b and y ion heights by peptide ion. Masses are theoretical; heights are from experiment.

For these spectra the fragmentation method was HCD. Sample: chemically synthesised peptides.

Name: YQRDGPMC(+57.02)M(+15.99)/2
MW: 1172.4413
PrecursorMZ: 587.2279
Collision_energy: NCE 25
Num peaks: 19
166.053 60 y1
292.129 20 b2
326.084 98 y2
359.169 2 b6^2+
424.690 4 b7^2+
448.230 18 b3
457.124 5 y3
504.705 15 b8^2+
505.696 8 y8^2+
554.177 19 y4
563.257 16 b4
611.199 11 y5
620.279 20 b5
717.331 6 b6
726.226 9 y6
848.372 100 b7
882.327 51 y7
1008.403 48 b8
1010.385 7 y8

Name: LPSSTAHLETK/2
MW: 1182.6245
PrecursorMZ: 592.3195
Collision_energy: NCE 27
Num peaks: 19
147.113 3 y1
211.144 7 b2
248.160 12 y2
298.176 2 b3
377.203 2 y3
443.735 1 y8^2+
487.251 7 y9^2+
490.287 3 y4
535.777 100 y10^2+
627.346 4 y5
694.352 2 b7
698.383 4 y6
799.431 4 y7
807.436 2 b8
886.463 6 y8
936.479 7 b9
973.495 21 y9
1037.526 2 b10
1070.548 6 y10

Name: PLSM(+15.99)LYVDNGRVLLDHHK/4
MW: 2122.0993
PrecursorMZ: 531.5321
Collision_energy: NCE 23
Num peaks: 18
211.144 5 b2
396.891 5 y10^3+
421.231 5 y3
435.234 5 y11^3+
445.212 20 b4
468.257 15 y12^3+
522.611 5 y13^3+
536.258 5 y4
558.296 65 b5
560.306 10 y14^3+
594.833 20 y10^2+
638.328 20 y16^3+
649.342 5 y5
652.347 100 y11^2+
681.348 5 b12^2+
701.881 100 y12^2+
721.359 30 b6
783.413 15 y13^2+

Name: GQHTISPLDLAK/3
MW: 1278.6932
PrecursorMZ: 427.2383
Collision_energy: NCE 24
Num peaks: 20
147.113 5 y1
186.087 2 b2
218.150 5 y2
269.143 3 b5^2+
312.659 15 b6^2+
323.146 3 b3
328.703 87 y6^2+
331.234 8 y3
361.185 30 b7^2+
372.219 22 y7^2+
417.727 3 b8^2+
424.194 10 b4
446.261 45 y4
475.241 2 b9^2+
537.278 11 b5
547.814 3 y10^2+
559.345 30 y5
624.310 28 b6
656.398 100 y6
743.430 19 y7

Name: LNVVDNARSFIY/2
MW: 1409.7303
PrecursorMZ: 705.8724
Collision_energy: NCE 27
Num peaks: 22
182.081 11 y1
228.134 96 b2
295.165 9 y2
327.203 58 b3
426.271 8 b4
485.259 2 b9^2+
542.775 3 y9^2+
558.793 6 b10^2+
592.309 3 y10^2+
615.336 4 b11^2+
655.341 1 b6
685.367 4 y5
756.404 6 y6
870.447 15 y7
882.479 2 b8
969.511 2 b9
985.474 100 y8
1084.542 74 y9
1116.580 20 b10
1183.611 25 y10
1229.664 5 b11
1297.654 4 y11

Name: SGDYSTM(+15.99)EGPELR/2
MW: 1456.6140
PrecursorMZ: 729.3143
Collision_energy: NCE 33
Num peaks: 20
145.061 16 b2
175.119 19 y1
260.088 100 b3
288.203 34 y2
417.246 2 y3
423.151 7 b4
424.203 3 y7^2+
474.726 6 y8^2+
510.183 7 b5
514.298 27 y4
518.242 2 y9^2+
571.320 74 y5
599.774 4 y10^2+
700.362 47 y6
758.266 1 b7
847.398 27 y7
948.445 35 y8
1035.478 61 y9
1198.541 8 y10
1313.568 1 y11